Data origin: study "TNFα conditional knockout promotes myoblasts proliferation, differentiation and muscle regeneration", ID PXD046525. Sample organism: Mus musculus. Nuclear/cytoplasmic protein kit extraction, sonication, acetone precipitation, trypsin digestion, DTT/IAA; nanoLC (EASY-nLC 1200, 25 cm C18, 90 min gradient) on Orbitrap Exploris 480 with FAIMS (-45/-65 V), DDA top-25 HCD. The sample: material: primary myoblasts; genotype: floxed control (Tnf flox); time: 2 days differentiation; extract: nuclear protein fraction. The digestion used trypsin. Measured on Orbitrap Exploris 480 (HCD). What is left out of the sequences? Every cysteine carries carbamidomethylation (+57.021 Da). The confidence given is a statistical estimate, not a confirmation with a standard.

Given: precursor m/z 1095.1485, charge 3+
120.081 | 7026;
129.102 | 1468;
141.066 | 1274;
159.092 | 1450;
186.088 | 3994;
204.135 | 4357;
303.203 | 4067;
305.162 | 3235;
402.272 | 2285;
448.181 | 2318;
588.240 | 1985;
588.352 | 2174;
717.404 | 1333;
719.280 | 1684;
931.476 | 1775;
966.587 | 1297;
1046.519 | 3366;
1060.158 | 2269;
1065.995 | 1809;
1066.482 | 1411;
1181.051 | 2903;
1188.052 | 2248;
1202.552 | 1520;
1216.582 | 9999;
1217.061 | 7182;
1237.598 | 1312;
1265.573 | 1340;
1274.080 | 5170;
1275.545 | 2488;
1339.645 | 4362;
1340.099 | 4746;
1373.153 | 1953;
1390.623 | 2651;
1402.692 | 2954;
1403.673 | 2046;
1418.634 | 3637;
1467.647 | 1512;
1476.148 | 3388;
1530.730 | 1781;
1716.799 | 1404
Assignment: GGAFDGTMN[+0.9840]GPFGHGYGEGAGEGIDDVEWVVGK
Estimated probability: 0.90
Modifications: deamidation on N9; Formula: C144H203N37O50S; Mass error: +1.1 ppm; Matched intensity: 52%; Backbone bonds with an ion: 13 of 32; From protein: EH domain-containing protein 1 (Ehd1, Q9WVK4); Protein's organism: Mus musculus
Annotated peaks: 120.081 imm F, 129.102 y1-18, 159.092 imm W, 186.088 b3, 204.135 y2, 303.203 y3, 402.272 y4, 448.181 b5, 588.240 b7-18, 588.352 y5, 719.280 b8-18, 1046.519 y9, 1065.995 y21^2, 1188.052 y23^2, 1265.573 y25-17^2, 1274.080 y25^2, 1402.692 y13, 1418.634 y28^2, 1467.647 y29-17^2, 1476.148 y29^2, 1716.799 y17